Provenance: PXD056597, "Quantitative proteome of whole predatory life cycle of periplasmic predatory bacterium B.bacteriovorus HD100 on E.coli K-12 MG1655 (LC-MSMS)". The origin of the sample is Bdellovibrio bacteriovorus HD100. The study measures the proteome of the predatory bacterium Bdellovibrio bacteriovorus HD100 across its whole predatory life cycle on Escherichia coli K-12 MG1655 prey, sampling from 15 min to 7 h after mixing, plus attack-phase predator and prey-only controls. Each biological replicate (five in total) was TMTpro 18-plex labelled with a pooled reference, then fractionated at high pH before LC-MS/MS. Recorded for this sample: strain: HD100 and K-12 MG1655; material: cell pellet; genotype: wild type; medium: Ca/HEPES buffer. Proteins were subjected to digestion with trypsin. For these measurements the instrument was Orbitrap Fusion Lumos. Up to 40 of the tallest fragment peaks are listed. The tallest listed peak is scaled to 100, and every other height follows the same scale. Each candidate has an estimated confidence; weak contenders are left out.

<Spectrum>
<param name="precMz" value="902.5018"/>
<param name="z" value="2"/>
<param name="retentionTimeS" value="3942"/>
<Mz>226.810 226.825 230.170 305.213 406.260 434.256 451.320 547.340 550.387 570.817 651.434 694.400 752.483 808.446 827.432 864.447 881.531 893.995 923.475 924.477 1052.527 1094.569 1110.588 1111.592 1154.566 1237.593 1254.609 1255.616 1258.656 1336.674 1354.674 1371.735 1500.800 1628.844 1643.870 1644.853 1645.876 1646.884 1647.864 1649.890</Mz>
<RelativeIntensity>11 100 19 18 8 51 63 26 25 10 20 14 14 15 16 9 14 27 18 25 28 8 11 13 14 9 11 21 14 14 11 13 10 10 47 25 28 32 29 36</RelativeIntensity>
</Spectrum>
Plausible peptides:
1. (tmtpro)-ELFNDETTVK(tmtpro) [99%]
Mods: a TMTpro tag on the N-terminus and a TMTpro tag on K10 | Elemental formula: C68[13C]14H132N14[15N]4O26 | Monoisotopic mass: 1802.9911 Da | Precursor mass error: -1.2 ppm | Intensity explained: 45% | Backbone bonds with an ion: 9 of 9 | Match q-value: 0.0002 | Order not fixed by the main ion series: none
Fragment matches: {"intact tag": 305.21, "a1": 406.26, "b1": 434.26, "y1": 451.32, "b2": 547.34, "y2": 550.39, "y3": 651.43, "b3": 694.40, "y4": 752.48, "b4": 808.45, "y5": 881.53, "precursor-17^2": 894.00, "b5": 923.48, "b6": 1052.53, "y7": 1110.59, "y7+i": 1111.59, "b8-17": 1237.59, "b8": 1254.61, "b9-17": 1336.67}